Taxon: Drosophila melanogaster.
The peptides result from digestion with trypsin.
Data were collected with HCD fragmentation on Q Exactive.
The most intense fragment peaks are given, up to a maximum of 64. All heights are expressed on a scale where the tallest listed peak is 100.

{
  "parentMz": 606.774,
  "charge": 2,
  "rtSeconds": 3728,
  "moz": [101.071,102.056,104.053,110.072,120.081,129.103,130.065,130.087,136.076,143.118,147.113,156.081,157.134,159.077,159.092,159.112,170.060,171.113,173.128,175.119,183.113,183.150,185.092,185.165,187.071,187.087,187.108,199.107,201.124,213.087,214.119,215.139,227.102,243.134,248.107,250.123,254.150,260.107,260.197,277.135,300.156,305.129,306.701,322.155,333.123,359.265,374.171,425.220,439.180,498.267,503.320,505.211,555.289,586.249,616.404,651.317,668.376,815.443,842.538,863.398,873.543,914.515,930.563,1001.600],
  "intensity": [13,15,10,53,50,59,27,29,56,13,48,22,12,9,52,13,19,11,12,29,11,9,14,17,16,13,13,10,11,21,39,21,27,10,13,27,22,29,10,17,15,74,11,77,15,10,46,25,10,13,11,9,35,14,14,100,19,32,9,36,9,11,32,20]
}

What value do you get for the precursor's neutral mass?
Take the m/z, subtract 1.00728, multiply what remains by 2, and you get 1211.533 Da.

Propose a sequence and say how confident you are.
WYPDPEFMK
Confidence: 99%

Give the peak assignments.
102.056 imm(E), 104.053 imm(M), 120.081 imm(F), 129.103 y1-H2O+, 130.087 y1-NH3+, 136.076 imm(Y), 147.113 y1+, 159.092 imm(W), 322.155 a2+, 374.171 internal-PEF, 425.220 y3+, 439.180 internal-PDPE, 505.211 y8-NH3++, 586.249 internal-PDPEF, 651.317 y5+, 863.398 y7+